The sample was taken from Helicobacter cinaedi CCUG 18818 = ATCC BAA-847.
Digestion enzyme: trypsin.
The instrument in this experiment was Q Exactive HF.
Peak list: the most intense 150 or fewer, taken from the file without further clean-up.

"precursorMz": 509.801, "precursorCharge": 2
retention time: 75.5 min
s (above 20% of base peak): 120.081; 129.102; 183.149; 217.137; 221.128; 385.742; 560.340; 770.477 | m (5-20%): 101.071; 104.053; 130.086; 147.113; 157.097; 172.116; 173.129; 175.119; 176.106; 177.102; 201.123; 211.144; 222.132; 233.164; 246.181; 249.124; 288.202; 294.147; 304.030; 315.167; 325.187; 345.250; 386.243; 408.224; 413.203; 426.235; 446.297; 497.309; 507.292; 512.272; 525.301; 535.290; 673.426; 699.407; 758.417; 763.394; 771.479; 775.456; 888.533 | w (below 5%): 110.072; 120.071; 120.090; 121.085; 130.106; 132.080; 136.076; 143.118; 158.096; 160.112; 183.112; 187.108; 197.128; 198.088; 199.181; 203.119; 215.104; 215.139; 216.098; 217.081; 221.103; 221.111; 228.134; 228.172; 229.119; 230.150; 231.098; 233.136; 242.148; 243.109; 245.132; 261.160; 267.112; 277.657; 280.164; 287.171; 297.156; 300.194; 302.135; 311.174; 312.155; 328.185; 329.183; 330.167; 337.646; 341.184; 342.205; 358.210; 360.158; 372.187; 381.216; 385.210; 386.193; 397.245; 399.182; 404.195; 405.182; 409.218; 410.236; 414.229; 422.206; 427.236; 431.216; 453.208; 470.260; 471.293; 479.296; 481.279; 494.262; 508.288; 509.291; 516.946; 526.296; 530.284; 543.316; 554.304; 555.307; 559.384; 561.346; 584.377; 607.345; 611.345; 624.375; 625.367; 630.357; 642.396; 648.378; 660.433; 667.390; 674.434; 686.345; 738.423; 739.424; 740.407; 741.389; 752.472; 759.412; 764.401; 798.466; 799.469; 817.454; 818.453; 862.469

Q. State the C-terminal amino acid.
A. K, lysine.

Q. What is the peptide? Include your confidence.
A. TFPINTVVK, 99%

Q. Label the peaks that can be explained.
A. y1 +K 147.11 | y2 +V 246.18 | y3 +V 345.25 | y4 +T 446.30 | y5 +N 560.34 | y6 +I 673.43 | y7 +P 770.48 | y7^2 385.74 | b2 +TF 249.12 | y1-18 129.10 | y1-17 130.09 | y2-18 228.17 | y4-17^2 215.14 | y5-17 543.32 | y7-18 752.47 | a2 221.13 | NTV-18 internal 297.16 | TVV internal 300.19 | INT-18 internal 311.17 | NTV internal 315.17 | PIN internal 325.19 | INT internal 329.18 | FPI internal 358.21 | PINT internal 426.24 | PINTV internal 525.30 | PINTVV internal 624.38 | F immonium 120.08 | F immonium iso1 121.09 | y1-18 iso1 130.11 | a2 iso1 222.13 | y7^2 iso1 386.24 | PINT internal iso1 427.24 | y5 iso1 561.35 | y6 iso1 674.43 | y7 iso1 771.48

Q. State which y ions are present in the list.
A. y1, y2, y3, y4, y5, y6 and y7.

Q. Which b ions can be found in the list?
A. b2.

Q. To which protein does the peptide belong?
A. Probable endolytic peptidoglycan transglycosylase RlpA (rlpA, A0ABN0B926), residues 132 to 140.

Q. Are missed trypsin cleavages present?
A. No missed sites.